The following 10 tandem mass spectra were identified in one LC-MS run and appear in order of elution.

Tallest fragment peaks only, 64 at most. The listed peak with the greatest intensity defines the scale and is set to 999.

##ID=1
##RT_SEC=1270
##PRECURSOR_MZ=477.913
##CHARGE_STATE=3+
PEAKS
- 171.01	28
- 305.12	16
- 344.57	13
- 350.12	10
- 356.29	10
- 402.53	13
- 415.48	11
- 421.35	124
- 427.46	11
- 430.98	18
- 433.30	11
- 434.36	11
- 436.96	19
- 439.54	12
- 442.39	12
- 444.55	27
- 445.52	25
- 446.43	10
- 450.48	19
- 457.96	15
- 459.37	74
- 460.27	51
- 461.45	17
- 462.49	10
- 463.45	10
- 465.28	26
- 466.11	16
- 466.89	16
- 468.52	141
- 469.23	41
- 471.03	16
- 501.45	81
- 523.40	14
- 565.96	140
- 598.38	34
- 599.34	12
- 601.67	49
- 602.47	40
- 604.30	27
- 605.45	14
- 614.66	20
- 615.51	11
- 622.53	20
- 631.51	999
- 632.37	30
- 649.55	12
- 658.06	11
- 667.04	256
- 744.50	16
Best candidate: VAMETRPSNIEGK (prob. 0.99)
Calculated mass: 1430.7188 Da
Cleavages seen: 5 of 12
Annotated peaks:
b2	171.01
y11+++	421.35
y9++	501.45
y10++	565.96
b11++	614.66
y11-H2O++	622.53
y11++	631.51
y12++	667.04

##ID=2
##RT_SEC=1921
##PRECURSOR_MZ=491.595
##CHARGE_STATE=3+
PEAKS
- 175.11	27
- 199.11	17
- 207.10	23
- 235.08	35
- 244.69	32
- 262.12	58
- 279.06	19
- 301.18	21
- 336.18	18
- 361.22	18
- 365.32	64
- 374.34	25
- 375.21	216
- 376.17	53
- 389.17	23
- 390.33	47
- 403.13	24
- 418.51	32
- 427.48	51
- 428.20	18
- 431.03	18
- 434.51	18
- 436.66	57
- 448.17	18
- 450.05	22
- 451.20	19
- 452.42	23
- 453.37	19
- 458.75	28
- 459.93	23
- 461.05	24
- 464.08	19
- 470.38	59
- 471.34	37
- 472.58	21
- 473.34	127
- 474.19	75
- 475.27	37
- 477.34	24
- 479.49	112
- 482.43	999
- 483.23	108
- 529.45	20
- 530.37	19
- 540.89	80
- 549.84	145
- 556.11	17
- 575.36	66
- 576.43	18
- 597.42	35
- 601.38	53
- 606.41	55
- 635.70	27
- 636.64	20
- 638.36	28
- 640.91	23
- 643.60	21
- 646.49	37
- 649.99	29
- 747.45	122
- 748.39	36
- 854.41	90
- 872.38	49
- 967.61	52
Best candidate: EGRPSESEILISR (prob. 0.99)
Calculated mass: 1471.7631 Da
Cleavages seen: 4 of 12
Annotated peaks:
y1	175.11
y2	262.12
y3	375.21
y3 isotope	376.17
b8++	436.66
y4-H2O	470.38
b10-H2O++	540.89
b10++	549.84
y5	601.38
b11++	606.41
b12++	649.99
b8-H2O	854.41
b8	872.38

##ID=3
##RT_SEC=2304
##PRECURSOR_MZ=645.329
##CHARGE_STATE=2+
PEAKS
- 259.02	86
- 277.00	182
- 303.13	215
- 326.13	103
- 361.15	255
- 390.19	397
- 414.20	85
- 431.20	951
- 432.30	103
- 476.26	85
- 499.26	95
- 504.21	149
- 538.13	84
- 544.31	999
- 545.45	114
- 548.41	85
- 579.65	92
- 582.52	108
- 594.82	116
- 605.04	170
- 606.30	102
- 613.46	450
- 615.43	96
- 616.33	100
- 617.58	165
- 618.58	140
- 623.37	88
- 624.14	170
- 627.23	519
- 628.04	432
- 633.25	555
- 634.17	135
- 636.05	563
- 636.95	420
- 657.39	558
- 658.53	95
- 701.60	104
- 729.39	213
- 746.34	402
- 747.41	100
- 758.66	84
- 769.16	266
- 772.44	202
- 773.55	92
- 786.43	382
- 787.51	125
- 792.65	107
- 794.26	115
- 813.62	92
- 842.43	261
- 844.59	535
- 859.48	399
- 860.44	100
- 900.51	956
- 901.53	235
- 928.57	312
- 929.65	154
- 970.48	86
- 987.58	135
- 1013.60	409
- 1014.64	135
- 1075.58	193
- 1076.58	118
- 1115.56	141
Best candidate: M(+15.99)ELNEIIQQR (prob. 0.99)
Calculated mass: 1288.6445 Da
Cleavages seen: 8 of 9
Annotated peaks:
b2-H2O	259.02
b2	277.00
y2	303.13
b3	390.19
y3-NH3	414.20
y3	431.20
y3 isotope	432.30
a4	476.26
b4	504.21
y4	544.31
y4 isotope	545.45
b5	633.25
b5 isotope	634.17
precursor-H2O++	636.05
y5	657.39
y5 isotope	658.53
b6-NH3	729.39
b6	746.34
b6 isotope	747.41
y6	786.43
y6 isotope	787.51
b7-NH3	842.43
b7	859.48
b7 isotope	860.44
y7	900.51
y7 isotope	901.53
b8-NH3	970.48
b8	987.58
y8	1013.60
y8 isotope	1014.64
b9	1115.56

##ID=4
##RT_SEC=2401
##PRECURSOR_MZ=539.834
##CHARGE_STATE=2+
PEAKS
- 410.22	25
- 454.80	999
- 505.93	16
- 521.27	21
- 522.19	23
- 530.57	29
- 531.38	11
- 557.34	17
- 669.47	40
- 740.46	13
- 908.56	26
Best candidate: GIPAAPGIVVGK (prob. 0.90)
Calculated mass: 1077.6546 Da
Cleavages seen: 2 of 11
Annotated peaks:
b5	410.22
y10++	454.80
y7	669.47
y10	908.56

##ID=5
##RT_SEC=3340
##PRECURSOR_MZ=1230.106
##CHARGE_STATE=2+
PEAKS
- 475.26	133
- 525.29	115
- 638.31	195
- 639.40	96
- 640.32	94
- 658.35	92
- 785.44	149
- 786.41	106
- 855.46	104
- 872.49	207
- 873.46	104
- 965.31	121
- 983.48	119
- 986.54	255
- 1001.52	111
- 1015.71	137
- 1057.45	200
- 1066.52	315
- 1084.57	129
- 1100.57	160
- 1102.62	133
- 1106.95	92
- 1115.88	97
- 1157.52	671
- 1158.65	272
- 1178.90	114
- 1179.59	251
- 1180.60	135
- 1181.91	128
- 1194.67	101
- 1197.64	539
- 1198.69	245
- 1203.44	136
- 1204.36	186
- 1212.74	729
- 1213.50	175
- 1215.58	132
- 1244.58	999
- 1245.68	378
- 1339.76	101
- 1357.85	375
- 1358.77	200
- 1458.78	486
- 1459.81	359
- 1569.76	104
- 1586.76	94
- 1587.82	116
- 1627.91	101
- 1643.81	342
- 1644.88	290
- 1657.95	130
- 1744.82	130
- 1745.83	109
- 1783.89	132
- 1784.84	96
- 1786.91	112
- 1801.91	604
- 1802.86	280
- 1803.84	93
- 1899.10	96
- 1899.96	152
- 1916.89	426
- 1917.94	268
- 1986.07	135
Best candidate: AGTVTLDGTGQTISGNNSFYNLTK (prob. 0.99)
Calculated mass: 2458.1976 Da
Cleavages seen: 17 of 23
Annotated peaks:
y4	475.26
b6-H2O	525.29
y5	638.31
y5 isotope	639.40
b7	658.35
y6	785.44
b10-H2O or y7-NH3	855.46
y7	872.49
b10	873.46
b11-H2O	983.48
y8	986.54
b11	1001.52
y19++	1015.71
b12-H2O	1084.57
y9	1100.57
b12	1102.62
y10	1157.52
y10 isotope	1158.65
y23++	1194.67
b13-H2O	1197.64
b13-H2O isotope	1198.69
b13	1215.58
y11	1244.58
y11 isotope	1245.68
y12-H2O	1339.76
y12	1357.85
y12 isotope	1358.77
y13	1458.78
y13 isotope	1459.81
b17-H2O or y14-NH3	1569.76
y14	1586.76
b17	1587.82
y15	1643.81
y15 isotope	1644.88
y16	1744.82
y16 isotope	1745.83
y17-H2O	1783.89
y17	1801.91
y17 isotope	1802.86
y18-NH3	1899.96
y18	1916.89
y18 isotope	1917.94

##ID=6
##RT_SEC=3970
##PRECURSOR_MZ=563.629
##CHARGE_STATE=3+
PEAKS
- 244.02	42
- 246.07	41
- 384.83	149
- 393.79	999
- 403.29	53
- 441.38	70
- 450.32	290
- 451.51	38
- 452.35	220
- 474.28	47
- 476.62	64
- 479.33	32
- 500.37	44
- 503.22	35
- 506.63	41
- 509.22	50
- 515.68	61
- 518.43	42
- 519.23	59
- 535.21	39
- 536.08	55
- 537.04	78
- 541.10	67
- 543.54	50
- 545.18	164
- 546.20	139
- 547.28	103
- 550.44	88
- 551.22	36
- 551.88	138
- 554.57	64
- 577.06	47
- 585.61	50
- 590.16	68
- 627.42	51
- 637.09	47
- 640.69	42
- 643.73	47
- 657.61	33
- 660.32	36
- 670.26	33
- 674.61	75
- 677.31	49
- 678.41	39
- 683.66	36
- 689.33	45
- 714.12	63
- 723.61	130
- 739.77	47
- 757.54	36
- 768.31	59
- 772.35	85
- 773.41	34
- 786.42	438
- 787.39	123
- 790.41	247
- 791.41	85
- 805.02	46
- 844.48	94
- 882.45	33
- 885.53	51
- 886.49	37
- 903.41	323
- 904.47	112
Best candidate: GWFQASLIPSQAIDR (prob. 0.99)
Calculated mass: 1687.8682 Da
Cleavages seen: 9 of 14
Annotated peaks:
b2	244.02
y7-H2O++	384.83
y7++	393.79
y3	403.29
y8++	450.32
b8++	452.35
y4	474.28
b4	519.23
y10++	550.44
b5	590.16
b6	677.31
y6	689.33
y13++	723.61
b7-H2O	772.35
b7-H2O isotope	773.41
y7	786.42
y7 isotope	787.39
b7	790.41
b7 isotope	791.41
b8	903.41
b8 isotope	904.47

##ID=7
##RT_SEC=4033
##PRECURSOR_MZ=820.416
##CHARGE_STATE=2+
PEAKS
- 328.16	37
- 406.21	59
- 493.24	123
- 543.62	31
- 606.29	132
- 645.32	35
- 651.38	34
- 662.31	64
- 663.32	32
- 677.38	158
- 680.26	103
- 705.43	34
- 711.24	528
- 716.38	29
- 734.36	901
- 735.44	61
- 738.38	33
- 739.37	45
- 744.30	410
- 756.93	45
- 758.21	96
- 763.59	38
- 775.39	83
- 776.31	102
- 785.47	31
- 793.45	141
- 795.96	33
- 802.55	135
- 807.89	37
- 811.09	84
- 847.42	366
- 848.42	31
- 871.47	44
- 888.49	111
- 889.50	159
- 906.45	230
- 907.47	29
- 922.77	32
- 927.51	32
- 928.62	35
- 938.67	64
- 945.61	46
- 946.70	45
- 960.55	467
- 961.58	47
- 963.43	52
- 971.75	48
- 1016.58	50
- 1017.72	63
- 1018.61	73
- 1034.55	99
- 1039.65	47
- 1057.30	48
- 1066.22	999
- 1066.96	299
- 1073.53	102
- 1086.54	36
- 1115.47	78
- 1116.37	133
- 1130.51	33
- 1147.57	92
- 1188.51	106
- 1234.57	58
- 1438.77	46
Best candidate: SNSYDILIGALSDSGK (prob. 0.99)
Calculated mass: 1638.8101 Da
Cleavages seen: 10 of 15
Annotated peaks:
y4	406.21
y5	493.24
y6	606.29
b6-H2O	662.31
y7	677.38
b6	680.26
y8-H2O	716.38
y8	734.36
y8 isotope	735.44
b7-H2O	775.39
b7-NH3	776.31
b7	793.45
y9	847.42
y9 isotope	848.42
b8-H2O	888.49
b8-NH3	889.50
b8	906.45
b8 isotope	907.47
y10	960.55
y10 isotope	961.58
b9	963.43
b10-H2O	1016.58
b10	1034.55
y11	1073.53
b11-NH3	1130.51
b11	1147.57
y12	1188.51
b12	1234.57
y14	1438.77

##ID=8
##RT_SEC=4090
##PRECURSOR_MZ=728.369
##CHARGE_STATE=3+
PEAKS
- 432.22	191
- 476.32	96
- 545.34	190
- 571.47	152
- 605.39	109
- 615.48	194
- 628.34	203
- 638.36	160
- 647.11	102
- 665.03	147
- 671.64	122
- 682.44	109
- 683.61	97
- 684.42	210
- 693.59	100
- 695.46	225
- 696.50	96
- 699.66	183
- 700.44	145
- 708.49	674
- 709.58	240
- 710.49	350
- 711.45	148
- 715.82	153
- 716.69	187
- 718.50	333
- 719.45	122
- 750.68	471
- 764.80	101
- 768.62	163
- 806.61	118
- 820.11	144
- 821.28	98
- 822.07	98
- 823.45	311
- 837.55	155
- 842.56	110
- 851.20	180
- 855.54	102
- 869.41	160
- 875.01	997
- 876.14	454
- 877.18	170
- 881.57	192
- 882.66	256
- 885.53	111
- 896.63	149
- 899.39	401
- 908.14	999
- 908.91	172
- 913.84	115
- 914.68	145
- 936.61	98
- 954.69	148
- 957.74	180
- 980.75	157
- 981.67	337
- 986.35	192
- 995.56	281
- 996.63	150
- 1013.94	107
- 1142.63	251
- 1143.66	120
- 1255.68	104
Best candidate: GVLVNTALSVGADYDYLEQR (prob. 0.99)
Calculated mass: 2182.0906 Da
Cleavages seen: 9 of 19
Annotated peaks:
y3	432.22
y4	545.34
y10++	615.48
b7-NH3	638.36
y11++	665.03
y5 or y12++	708.49
b16++	820.11
y6	823.45
b9-H2O	837.55
y15++	851.20
b9	855.54
y16++	908.14
b10-H2O	936.61
b10	954.69
y17++	957.74
y7	986.35

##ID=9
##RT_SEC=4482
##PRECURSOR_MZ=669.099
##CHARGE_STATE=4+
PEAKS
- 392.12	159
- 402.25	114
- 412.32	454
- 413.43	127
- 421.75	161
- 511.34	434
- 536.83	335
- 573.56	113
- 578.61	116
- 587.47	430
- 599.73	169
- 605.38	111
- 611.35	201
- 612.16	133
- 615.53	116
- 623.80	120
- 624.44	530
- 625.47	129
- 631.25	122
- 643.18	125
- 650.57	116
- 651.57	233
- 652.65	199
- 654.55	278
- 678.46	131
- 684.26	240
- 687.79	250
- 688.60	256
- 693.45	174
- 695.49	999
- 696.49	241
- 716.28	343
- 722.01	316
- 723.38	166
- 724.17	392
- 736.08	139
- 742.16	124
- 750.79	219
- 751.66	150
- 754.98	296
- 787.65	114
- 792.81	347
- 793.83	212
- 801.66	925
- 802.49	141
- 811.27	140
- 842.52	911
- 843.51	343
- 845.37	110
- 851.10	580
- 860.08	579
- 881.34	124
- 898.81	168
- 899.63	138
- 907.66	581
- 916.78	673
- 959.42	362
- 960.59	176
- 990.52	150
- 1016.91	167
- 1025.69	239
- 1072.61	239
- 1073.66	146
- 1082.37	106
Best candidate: IYDPLNENITDTSNQLFAIVPAPK (prob. 0.99)
Calculated mass: 2672.3697 Da
Cleavages seen: 13 of 23
Annotated peaks:
b3	392.12
y4	412.32
y4 isotope	413.43
y8++	421.75
y5	511.34
y6	624.44
y6 isotope	625.47
y12++	643.18
y7-NH3	678.46
y13++	693.45
y7	695.49
y7 isotope	696.49
b6	716.28
y15++	801.66
y8	842.52
y8 isotope	843.51
b7	845.37
b15-H2O++	851.10
b15++	860.08
b16-H2O++	907.66
b16++	916.78
b8	959.42
b8 isotope	960.59
b18++	1025.69
b9	1072.61
b9 isotope	1073.66

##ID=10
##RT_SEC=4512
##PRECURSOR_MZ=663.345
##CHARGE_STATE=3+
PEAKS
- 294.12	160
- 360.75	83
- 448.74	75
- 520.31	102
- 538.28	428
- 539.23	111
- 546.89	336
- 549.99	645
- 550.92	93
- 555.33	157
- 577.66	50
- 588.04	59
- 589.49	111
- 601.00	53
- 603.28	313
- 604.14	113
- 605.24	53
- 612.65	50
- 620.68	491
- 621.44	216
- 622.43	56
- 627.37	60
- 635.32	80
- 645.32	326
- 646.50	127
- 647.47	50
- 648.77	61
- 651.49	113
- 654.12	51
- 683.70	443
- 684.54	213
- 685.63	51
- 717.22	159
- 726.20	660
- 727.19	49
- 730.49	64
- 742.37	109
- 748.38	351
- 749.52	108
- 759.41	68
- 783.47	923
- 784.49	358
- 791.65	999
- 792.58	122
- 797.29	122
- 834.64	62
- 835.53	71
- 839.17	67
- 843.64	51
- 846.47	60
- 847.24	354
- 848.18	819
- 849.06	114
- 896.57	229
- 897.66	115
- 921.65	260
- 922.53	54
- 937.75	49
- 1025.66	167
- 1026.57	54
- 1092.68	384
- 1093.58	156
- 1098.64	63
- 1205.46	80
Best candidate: FGVSM(+15.99)PISQEIYNVLFK (prob. 0.99)
Calculated mass: 1987.0125 Da
Cleavages seen: 10 of 16
Annotated peaks:
y2	294.12
y7++	448.74
b5-H2O	520.31
b5	538.28
b5 isotope	539.23
b10++	546.89
b11++	603.28
y10++	620.68
b6	635.32
y12++	726.20
b7-H2O	730.49
b7	748.38
b7 isotope	749.52
y6	783.47
y6 isotope	784.49
b14++	791.65
b8	835.53
b15++	848.18
y7	896.57
y7 isotope	897.66
b16++	921.65
y8	1025.66
y8 isotope	1026.57
b10	1092.68
b10 isotope	1093.58

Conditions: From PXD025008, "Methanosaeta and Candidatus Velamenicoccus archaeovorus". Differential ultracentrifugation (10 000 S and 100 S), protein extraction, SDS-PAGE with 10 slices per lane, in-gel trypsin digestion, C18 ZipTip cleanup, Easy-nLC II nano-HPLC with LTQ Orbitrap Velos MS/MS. Sample details: run type: fraction series; organism: Methanosaeta and Candidatus Velamenicoccus archaeovorus (enrichment culture); material: cells; medium: methanogenic medium with limonene as carbon source; extract: 10 000 S pellet (10kS cells); fraction: gel slice 01. Protein cleavage by trypsin. Setup: LTQ Orbitrap Velos, CID. Fragment m/z values are accurate only to about 0.5.